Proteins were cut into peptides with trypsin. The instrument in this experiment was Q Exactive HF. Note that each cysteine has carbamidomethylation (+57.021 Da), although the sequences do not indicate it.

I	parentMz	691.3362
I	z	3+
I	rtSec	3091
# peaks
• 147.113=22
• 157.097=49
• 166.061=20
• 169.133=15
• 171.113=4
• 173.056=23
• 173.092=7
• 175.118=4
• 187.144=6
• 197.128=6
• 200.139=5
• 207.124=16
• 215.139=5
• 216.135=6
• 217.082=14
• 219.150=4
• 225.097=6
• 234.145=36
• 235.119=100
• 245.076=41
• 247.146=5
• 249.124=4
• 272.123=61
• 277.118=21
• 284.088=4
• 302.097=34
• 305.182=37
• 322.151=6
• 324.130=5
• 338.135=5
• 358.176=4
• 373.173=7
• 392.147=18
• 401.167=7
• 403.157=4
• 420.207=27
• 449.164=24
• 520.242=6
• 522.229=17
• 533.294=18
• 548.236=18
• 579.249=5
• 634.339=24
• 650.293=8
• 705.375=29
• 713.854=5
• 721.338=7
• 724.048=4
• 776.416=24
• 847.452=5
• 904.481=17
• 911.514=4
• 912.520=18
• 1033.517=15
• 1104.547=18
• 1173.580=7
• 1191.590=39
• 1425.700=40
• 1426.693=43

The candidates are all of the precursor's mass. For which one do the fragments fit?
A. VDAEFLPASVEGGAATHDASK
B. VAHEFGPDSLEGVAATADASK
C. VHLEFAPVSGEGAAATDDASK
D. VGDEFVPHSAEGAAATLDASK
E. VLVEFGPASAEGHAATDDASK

D (VGDEFVPHSAEGAAATLDASK). The counts of b and y ions that match are 4 for A, 5 for B, 4 for C, 19 for D and 4 for E.

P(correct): 0.99
Ions assigned: 235.119 (internal PH), 272.123 (b3), 157.097 (b2), 1426.693 (y15 isotope), 245.076 (internal DE), 1425.700 (y15), 1191.590 (y13), 305.182 (y3), 234.145 (y2), 302.097 (internal GDE), 705.375 (y7), 420.207 (y4), 776.416 (y8), 449.164 (internal GDEF), 634.339 (y6), 173.056 (internal GD), 147.113 (y1), 277.118 (internal EF), 548.236 (b5), 1104.547 (y12), 533.294 (y5), 392.147 (internal DEF), 904.481 (y10), 522.229 (internal PHSAE), 207.124 (internal PH-28), 1033.517 (y11), 169.133 (internal VP-28), 217.082 (internal DE-28), 401.167 (b4), 373.173 (a4), 173.092 (internal AT), 1173.580 (y13-18), 216.135 (y2-18), 520.242 (b10^2), 322.151 (internal PHS), 197.128 (internal VP), 225.097 (internal HS), 187.144 (internal TL-28), 247.146 (internal FV), 847.452 (y9), 215.139 (internal TL), 579.249 (internal PHSAEG), 249.124 (internal EF-28), 219.150 (internal FV-28), 284.088 (internal GDE-18)